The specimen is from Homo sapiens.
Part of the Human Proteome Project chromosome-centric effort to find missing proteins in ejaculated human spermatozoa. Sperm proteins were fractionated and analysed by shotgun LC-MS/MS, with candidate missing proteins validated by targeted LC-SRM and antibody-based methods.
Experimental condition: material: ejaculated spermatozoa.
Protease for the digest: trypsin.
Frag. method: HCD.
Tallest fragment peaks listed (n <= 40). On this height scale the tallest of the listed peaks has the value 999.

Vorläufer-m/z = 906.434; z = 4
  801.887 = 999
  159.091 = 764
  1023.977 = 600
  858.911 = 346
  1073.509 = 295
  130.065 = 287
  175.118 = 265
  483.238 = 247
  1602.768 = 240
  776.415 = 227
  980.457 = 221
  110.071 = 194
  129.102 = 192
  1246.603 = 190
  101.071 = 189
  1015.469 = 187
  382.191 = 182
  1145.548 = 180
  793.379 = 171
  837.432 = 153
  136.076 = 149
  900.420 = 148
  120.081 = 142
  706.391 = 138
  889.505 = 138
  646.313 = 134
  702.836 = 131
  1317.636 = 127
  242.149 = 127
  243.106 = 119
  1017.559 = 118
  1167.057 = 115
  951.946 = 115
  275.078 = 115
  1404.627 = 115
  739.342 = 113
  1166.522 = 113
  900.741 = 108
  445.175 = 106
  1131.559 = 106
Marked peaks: 175.118 = y1; 706.391 = y6; 837.432 = y7; 1145.548 = y10; 1246.603 = y11; 1317.636 = y12; 702.836 = y13++; 1602.768 = y15; 801.887 = y15++; 858.911 = y16++; 951.946 = y17++; 980.457 = y18++; 1023.977 = y19++; 1073.509 = y20++; 382.191 = b3; 483.238 = b4; 776.415 = b7; 889.505 = b8; 1017.559 = b9; 646.313 = b11++; 793.379 = y15-NH3++; 1015.469 = y19-NH3++; 242.149 = int LQ; 243.106 = int QN; 275.078 = int NC[Carbamidomethyl]; 101.071 = immonium Q; 110.071 = immonium H; 159.091 = immonium W
Peptide matches:
1. MLHTPPVLQNC[Carbamidomethyl]WVSGWNPTSATGNHMTMSVLR - firm, 99%
Matched intensity: 80%
Bond coverage: 19 of 31
Neutral mass: 3621.707 Da
Order not fixed by the main ion series: M1-H3, P5-V7, N10-C11, P18-T19, G23-H25, T27-L31